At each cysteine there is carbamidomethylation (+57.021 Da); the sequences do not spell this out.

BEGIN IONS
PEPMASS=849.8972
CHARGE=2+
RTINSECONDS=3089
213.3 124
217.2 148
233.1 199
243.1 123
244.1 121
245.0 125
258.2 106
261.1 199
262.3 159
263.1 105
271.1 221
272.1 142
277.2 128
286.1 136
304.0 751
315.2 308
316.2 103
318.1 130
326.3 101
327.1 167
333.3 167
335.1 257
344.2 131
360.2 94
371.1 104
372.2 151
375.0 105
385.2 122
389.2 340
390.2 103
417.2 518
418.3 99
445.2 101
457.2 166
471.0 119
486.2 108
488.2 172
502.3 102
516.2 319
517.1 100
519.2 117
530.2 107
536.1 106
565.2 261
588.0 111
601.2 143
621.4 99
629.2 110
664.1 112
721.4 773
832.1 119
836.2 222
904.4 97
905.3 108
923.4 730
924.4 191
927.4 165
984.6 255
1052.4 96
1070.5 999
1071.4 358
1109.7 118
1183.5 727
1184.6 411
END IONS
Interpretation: GDMIVLFSDGVTECR 0.99
Chemical formula: C71H115N19O25S2
Calculated mass: 1697.7753 Da
Precursor error: +2.7 ppm
Observed mass: 1697.780 Da
Fragment assignments:
y9: 1070.5
y6: 721.4
b3: 304.0
y8: 923.4
y10: 1183.5
b4: 417.2
y10 iso1: 1184.6
y9 iso1: 1071.4
b5: 516.2
y4: 565.2
y2: 335.1
y7: 836.2
y8 iso1: 924.4
a5: 488.2
b3-H2O: 286.1
y2-NH3: 318.1
b6: 629.2
y8-H2O: 905.3
b5 iso1: 517.1
b4 iso1: 418.3

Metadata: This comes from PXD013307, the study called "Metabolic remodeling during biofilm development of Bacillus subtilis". Source species: Bacillus subtilis subsp. subtilis NCIB 3610 = ATCC 6051 = DSM 10. Conditions of this sample: strain: NCIB 3610; material: pellicle biofilm cells; time: 32 h. Enzyme: trypsin. Spectra were acquired by HCD fragmentation. Fragments were measured at unit resolution, so match them within 0.5 m/z.